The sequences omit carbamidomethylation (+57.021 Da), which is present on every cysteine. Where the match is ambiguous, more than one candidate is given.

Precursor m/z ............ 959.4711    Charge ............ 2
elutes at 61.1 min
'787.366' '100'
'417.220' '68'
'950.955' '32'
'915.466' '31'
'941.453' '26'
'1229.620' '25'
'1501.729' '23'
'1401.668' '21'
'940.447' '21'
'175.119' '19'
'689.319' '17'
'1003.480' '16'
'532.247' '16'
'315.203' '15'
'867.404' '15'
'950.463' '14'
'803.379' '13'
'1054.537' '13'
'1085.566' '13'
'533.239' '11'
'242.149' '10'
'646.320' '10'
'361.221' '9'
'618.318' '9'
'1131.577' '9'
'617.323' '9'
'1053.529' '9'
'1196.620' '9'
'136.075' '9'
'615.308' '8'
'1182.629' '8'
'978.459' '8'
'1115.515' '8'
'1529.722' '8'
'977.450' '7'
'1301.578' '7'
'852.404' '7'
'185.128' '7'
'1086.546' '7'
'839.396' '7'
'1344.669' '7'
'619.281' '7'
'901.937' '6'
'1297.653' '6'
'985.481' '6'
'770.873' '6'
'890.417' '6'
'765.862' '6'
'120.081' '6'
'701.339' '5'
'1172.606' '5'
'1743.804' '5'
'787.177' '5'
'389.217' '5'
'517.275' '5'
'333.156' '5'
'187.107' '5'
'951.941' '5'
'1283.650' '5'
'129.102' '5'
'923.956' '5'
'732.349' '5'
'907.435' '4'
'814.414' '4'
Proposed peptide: ALGFQGDGSGIKPASN(+0.98)GNAR
Confidence: very strong, 99%
Next best: none
PTMs: deamidation on N16
Theoretical neutral mass: 1916.9341 Da
Matched intensity: 65%
Backbone bonds with an ion: 14 of 19
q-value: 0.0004
Stretches of unproven order: G6-D7, G10-I11, P13-A14, G17-A19
Fragment ions:
120.08  Imm-F
175.12  y(1)
185.13  b(2)
242.15  b(3)
333.16  int(GFQ)
361.22  a(4)
389.22  b(4)
417.22  y(4)
517.28  b(5)
532.25  y(5)
615.31  y(13) 2+
619.28  y(6)
689.32  b(7)
701.34  y(15) 2+
770.87  b(17)-H2O 2+
787.37  y(8)
867.40  y(18) 2+
915.47  y(9)
923.96  y(19) 2+
950.46  p-H2O 2+
950.96  p-NH3 2+
985.48  b(11)-H2O
1003.48  b(11)
1085.57  y(11)
1131.58  b(12)
1172.61  y(12)
1229.62  y(13)
1401.67  y(15)
1501.73  b(16)
1529.72  y(16)
1743.80  b(19)

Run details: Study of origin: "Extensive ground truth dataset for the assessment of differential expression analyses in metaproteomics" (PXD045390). Proteins were proteolysed with trypsin. The fragmentation method was HCD, and the measurements were made on Orbitrap Exploris 480.